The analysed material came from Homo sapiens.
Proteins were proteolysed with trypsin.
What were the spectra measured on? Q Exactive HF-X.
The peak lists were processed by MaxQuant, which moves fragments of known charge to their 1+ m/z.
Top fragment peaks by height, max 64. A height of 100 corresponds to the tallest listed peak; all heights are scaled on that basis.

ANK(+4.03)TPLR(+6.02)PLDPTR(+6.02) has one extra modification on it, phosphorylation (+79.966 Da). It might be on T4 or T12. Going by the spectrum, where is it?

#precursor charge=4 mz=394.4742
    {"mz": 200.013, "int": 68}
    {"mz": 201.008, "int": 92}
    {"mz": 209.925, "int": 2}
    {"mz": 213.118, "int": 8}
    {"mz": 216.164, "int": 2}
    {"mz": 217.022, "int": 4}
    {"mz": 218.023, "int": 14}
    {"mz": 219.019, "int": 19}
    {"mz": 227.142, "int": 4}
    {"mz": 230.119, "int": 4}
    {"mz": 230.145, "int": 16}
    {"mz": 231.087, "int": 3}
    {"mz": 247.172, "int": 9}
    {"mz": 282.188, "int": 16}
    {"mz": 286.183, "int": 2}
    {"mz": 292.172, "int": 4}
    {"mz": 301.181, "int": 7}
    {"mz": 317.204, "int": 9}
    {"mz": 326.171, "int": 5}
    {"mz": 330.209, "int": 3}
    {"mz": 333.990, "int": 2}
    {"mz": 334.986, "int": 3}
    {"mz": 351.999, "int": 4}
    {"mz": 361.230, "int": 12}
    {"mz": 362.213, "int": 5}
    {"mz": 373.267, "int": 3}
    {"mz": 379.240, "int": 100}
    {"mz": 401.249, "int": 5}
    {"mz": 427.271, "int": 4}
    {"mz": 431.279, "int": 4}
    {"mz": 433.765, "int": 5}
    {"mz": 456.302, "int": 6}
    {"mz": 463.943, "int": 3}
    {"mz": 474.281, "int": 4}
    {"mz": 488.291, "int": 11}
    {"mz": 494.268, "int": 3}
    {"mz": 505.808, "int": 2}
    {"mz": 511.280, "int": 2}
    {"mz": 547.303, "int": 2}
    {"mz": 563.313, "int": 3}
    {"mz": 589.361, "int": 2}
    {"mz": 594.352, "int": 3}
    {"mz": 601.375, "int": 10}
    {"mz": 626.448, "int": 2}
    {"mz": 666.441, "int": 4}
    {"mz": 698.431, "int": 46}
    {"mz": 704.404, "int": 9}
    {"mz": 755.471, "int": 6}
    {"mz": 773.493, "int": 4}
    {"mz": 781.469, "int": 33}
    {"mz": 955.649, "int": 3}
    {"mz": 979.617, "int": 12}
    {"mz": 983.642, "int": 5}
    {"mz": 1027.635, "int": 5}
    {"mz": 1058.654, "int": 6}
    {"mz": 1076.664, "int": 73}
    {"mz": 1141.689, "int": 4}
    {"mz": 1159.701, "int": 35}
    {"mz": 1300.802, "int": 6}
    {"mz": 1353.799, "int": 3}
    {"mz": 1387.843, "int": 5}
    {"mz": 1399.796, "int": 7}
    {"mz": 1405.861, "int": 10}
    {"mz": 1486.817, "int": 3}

What is seen for y2 at 282.188, y3 at 379.240 and y9 at 1076.664 fits T4 and does not fit T12. T4 is the site: ANK(+4.03)T(+79.97)PLR(+6.02)PLDPTR(+6.02).

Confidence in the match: 0.99
Ion assignments:
282.188	y2
379.240	y3
494.268	y4
704.404	y6
433.765	y7 2+
979.617	y8
1076.664	y9
463.943	y11 3+
361.230	y3-H2O
362.213	y3-NH3
1058.654	y9-H2O
1159.701	y10-H3PO4
1405.861	y12-H3PO4
1486.817	y12-NH3
301.181	b3-NH3
401.249	b4-H3PO4
983.642	b9-H3PO4
247.172	internal-NK(+4.03)
326.171	internal-PLD
373.267	internal-PLR(+6.02)
488.291	internal-R(+6.02)PLD
698.431	internal-PLR(+6.02)PLD